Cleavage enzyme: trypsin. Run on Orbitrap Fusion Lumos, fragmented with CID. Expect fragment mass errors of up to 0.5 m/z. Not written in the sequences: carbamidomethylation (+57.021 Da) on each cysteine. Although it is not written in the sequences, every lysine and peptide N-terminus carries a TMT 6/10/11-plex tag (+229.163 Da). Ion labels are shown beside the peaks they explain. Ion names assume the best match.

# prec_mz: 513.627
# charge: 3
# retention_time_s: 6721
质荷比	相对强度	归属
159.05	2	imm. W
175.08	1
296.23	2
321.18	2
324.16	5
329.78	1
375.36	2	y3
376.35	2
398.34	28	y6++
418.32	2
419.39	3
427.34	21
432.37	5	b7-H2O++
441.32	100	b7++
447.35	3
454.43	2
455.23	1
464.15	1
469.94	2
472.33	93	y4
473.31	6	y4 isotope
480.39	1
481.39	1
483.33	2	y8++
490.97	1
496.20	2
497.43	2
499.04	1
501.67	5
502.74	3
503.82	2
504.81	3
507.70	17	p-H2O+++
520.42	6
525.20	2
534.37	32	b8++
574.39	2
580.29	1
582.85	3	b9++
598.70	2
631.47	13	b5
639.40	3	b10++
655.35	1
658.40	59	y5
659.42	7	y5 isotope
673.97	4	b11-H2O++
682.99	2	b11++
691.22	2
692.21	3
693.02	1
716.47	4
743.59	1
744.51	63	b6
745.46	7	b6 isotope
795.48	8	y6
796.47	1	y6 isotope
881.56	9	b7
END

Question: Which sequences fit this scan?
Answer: LSGSGLHWPLSR, probability 99%

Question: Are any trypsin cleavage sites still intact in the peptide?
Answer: No missed cleavages.

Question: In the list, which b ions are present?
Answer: b5, b6, b7, b8, b9, b10 and b11.

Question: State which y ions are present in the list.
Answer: y3, y4, y5, y6 and y8.